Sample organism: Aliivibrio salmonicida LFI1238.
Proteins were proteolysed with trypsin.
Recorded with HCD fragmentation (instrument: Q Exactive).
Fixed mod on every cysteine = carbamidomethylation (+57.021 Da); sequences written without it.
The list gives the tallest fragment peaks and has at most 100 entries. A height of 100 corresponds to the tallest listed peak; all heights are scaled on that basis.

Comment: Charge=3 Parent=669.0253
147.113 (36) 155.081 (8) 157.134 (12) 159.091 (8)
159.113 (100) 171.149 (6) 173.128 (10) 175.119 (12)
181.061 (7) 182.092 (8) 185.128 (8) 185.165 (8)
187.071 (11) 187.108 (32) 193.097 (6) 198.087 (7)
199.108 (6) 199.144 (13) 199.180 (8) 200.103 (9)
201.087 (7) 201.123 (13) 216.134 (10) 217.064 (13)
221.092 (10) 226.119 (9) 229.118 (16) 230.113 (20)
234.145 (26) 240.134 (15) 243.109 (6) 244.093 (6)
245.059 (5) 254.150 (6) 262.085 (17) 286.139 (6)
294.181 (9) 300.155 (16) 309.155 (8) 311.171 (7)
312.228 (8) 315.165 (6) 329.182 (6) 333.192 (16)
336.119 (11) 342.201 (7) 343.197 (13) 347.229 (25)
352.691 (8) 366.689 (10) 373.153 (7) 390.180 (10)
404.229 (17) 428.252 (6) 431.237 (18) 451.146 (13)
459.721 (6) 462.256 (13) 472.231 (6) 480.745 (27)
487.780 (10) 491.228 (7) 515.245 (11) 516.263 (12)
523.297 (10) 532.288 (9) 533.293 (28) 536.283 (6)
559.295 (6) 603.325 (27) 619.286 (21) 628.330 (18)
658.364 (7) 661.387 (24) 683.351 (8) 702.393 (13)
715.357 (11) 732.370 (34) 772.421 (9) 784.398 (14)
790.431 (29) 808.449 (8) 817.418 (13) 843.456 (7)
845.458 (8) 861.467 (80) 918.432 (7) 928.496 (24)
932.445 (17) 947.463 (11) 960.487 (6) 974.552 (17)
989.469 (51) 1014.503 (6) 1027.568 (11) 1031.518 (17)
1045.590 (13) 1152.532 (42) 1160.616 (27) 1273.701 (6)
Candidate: M(ox)NKTQLIDAIAEKADLSK, 0.99
Modifications: oxidation on M1 | Chemical formula: C85H149N23O30S | Calculated mass: 2004.0561 Da | Error: -1.0 ppm | Cleavages seen: 16 of 17 | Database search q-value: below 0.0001 | From protein: DNA-binding protein HU-alpha (hupA, B6ENB2) | Species: Aliivibrio salmonicida | Residues whose order the peaks leave open: M1-N2
Identified fragments:
* 147.113 = y1
* 157.134 = internal-AI-CO
* 173.128 = internal-LS-CO
* 185.128 = internal-AI
* 187.071 = internal-DA
* 198.087 = b2-CH4SO
* 201.087 = internal-AE
* 201.123 = internal-LS
* 216.134 = y2-H2O
* 229.118 = internal-ID
* 230.113 = internal-TQ
* 234.145 = y2
* 245.059 = b2-NH3
* 262.085 = b2
* 300.155 = internal-IDA
* 311.171 = internal-AEK-H2O
* 315.165 = internal-KAD
* 329.182 = internal-AEK
* 342.201 = internal-LID
* 343.197 = internal-TQL
* 347.229 = y3
* 366.689 = b6++
* 373.153 = b3-NH3
* 390.180 = b3
* 428.252 = internal-KADL
* 431.237 = y8++
* 462.256 = y4
* 472.231 = b8-NH3++
* 480.745 = b8++
* 487.780 = y9++
* 491.228 = b4
* 516.263 = b9++
* 523.297 = y10++
* 533.293 = y5
* 619.286 = b5
* 661.387 = y6
* 732.370 = b6
* 790.431 = y7
* 808.449 = y15++
* 843.456 = y8-H2O
* 845.458 = b7
* 861.467 = y8
* 960.487 = b8
* 974.552 = y9
* 1027.568 = y10-H2O
* 1031.518 = b9
* 1045.590 = y10
* 1160.616 = y11
* 1273.701 = y12
Likely interfering peptide: QAVESTKDSLYTFNQFK/3 at m/z 669.33, with b2 200.103, y2 294.181, b5 515.245, y4 536.283, y5 683.351, y6 784.398, y7 947.463